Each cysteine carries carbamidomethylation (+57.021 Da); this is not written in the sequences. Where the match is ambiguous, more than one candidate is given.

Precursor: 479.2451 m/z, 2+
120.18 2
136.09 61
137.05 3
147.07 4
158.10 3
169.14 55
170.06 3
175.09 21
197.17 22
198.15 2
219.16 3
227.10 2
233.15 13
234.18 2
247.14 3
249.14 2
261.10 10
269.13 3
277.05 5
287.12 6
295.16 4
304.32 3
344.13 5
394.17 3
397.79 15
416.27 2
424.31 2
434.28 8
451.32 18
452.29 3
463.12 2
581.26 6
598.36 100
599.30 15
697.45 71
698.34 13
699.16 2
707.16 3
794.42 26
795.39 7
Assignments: 175.09 -> y1 | 304.32 -> y2 | 451.32 -> y3 | 598.36 -> y4 | 697.45 -> y5 | 794.42 -> y6 | 397.79 -> y6(2+) | 261.10 -> b2 | 158.10 -> y1-NH3 | 287.12 -> y2-NH3 | 434.28 -> y3-NH3 | 581.26 -> y4-NH3 | 233.15 -> a2 | 120.18 -> Imm-F | 452.29 -> y3 iso1 | 599.30 -> y4 iso1 | 698.34 -> y5 iso1 | 795.39 -> y6 iso1
Proposed peptides:
1) YPVFFER (prob. 0.99)
PTMs: none
Formula: C48H64N10O11
Error: +0.0 ppm
Matched intensity: 64%
Backbone bonds with an ion: 6 of 6
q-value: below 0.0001
From protein: Methoxy mycolic acid synthase 1 (MSMEG_0913, A0QQX8)
Position in protein: 150-156
Organism: Mycolicibacterium smegmatis
Order not shown by the fragments: none

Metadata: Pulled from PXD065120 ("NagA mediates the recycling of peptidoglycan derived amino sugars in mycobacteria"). Sampled organism(s): Mycolicibacterium smegmatis. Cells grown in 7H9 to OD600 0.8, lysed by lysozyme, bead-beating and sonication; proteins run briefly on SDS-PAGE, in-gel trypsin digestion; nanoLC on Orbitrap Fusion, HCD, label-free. Experimental condition: material: whole cells; medium: Middlebrook 7H9; time: mid-exponential phase (OD600 0.8); genotype: wild type. The protein sample was treated with trypsin for digestion. Mass spectrometer used: Orbitrap Fusion. Fragment tolerance: 0.5 m/z.